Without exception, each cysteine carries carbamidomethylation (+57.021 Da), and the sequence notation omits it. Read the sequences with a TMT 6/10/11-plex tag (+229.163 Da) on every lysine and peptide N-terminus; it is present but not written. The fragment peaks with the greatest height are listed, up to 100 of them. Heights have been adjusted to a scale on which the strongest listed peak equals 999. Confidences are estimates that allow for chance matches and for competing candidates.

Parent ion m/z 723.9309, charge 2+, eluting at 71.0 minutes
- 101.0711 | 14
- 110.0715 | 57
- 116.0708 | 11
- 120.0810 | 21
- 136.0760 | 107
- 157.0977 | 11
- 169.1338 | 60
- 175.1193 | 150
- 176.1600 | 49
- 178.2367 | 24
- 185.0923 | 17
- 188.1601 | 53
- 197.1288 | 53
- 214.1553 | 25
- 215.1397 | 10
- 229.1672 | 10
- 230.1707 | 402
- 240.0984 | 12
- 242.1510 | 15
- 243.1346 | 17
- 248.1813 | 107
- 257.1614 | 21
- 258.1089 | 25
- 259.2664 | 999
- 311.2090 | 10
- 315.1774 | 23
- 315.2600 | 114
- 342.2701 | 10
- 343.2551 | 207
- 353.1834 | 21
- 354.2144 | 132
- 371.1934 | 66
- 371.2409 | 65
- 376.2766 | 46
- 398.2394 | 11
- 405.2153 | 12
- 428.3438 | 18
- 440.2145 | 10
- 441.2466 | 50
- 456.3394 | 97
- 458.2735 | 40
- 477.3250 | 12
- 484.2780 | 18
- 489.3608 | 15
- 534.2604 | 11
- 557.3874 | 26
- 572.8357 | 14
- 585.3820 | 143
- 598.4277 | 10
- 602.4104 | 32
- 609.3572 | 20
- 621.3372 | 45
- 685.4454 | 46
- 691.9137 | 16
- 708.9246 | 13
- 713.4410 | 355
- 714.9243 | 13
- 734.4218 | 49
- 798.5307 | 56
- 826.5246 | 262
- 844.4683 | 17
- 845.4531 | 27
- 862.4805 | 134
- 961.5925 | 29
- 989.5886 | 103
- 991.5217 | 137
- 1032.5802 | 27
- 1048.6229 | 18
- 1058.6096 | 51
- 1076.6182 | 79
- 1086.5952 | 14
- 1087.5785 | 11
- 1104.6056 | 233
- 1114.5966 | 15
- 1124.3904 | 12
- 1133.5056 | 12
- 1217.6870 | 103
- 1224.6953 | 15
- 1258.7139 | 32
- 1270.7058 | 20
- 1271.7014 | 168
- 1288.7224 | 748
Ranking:
1) LIEQLYSPVR | firm, 99%
Modifications: only the fixed ones; Source protein: Malonyl CoA-acyl carrier protein transacylase (fabD, P71019); Organism: Bacillus subtilis; Precursor neutral mass: 1445.847 Da
Fragment matches:
101.0711 imm Q
136.0760 imm Y
157.0977 int. SP-CO
169.1338 int. PV-CO
175.1193 y1
185.0923 int. SP
197.1288 int. PV
214.1553 int. QL-CO
215.1397 int. IE-CO
230.1707 intact tag
240.0984 int. EQ-H2O
242.1510 int. QL
243.1346 int. IE
257.1614 y2-NH3
258.1089 int. EQ
315.2600 a1
343.2551 b1
353.1834 int. IEQ-H2O
354.2144 y3-NH3
371.1934 int. IEQ
371.2409 y3
405.2153 int. QLY
428.3438 a2
441.2466 y4-NH3
456.3394 b2
458.2735 y4
484.2780 int. IEQL
534.2604 int. EQLY
557.3874 a3
585.3820 b3
621.3372 y5
685.4454 a4
713.4410 b4
714.9243 precursor-H2O(2+)
734.4218 y6
798.5307 a5
826.5246 b5
844.4683 y7-H2O
845.4531 y7-NH3
862.4805 y7
961.5925 a6
989.5886 b6
991.5217 y8
1048.6229 a7
1058.6096 b7-H2O
1076.6182 b7
1086.5952 y9-H2O
1087.5785 y9-NH3
1104.6056 y9

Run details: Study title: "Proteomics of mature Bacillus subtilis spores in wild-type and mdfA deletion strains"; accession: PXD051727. Sampled organism(s): Bacillus subtilis PY79. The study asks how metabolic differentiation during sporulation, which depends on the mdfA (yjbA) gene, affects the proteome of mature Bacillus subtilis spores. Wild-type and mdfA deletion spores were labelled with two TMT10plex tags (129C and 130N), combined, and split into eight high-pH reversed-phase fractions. Recorded for this sample: strain: PY79; material: mature spores; extract: high pH reversed-phase peptide fraction; fraction: 5. The proteins were cleaved with trypsin. Data were collected on Orbitrap Fusion.